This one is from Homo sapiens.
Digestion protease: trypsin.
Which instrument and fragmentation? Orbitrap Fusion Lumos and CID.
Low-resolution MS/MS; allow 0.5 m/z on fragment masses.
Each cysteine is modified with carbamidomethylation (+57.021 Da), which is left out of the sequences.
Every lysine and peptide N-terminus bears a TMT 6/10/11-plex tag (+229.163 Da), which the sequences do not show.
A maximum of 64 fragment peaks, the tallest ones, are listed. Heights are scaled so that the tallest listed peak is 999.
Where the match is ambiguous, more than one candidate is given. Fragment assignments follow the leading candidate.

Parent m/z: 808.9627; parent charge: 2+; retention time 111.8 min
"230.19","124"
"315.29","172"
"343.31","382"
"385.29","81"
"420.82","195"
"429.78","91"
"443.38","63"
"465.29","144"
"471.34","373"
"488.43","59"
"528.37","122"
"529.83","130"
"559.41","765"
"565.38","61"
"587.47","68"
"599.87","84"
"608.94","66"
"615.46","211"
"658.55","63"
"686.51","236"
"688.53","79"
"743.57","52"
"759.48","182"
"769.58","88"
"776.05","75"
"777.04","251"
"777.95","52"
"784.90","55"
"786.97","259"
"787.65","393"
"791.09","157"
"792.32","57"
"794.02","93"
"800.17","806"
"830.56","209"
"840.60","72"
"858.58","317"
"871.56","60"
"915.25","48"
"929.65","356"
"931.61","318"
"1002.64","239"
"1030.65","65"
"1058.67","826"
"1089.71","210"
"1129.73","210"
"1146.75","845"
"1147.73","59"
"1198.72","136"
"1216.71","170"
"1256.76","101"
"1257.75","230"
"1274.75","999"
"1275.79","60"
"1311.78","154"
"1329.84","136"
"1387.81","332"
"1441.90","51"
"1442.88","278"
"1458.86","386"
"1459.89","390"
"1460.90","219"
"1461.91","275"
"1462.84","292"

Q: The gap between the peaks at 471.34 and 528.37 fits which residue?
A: The residue matching the gap of 57.03 is glycine (G), residue mass 57.02.

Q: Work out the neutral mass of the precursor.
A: First m/z − 1.00728, then × 2: 1615.911 Da.

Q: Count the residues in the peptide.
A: 14 residues.

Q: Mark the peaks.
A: 488.43 = y4 | 559.41 = y5 +A | 688.53 = y6 +E | 759.48 = y7 +A | 830.56 = y8 +A | 931.61 = y9 +T | 1002.64 = y10 +A | 1089.71 = y11 +S | 1146.75 = y12 +G | 1274.75 = y13 +Q | 343.31 = b1 +L | 471.34 = b2 +Q | 528.37 = b3 +G | 615.46 = b4 +S | 686.51 = b5 +A | 787.65 = b6 +T | 858.58 = b7 +A | 929.65 = b8 +A | 1058.67 = b9 +E | 1129.73 = b10 +A | 1216.71 = b11 +S | 1329.84 = b12 +L | 1442.88 = b13 +L | 1256.76 = y13-18 | 1257.75 = y13-17 | 769.58 = b6-18 | 840.60 = b7-18 | 1198.72 = b11-18 | 1311.78 = b12-18 | 315.29 = a1 | 443.38 = a2 | 587.47 = a4 | 658.55 = a5 | 1030.65 = a9 | 800.17 = prec-18^2+ | 1147.73 = y12 M+1 | 1275.79 = y13 M+1

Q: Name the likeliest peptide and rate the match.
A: LQGSATAAEASLLR (99%)

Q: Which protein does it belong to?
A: Lck-interacting transmembrane adapter 1 (LIME1, Q9H400), residues 51 to 64.

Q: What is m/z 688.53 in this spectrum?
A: The peak at m/z 688.53 belongs to y6, i.e. the last 6 residues (EASLLR), charge 1+.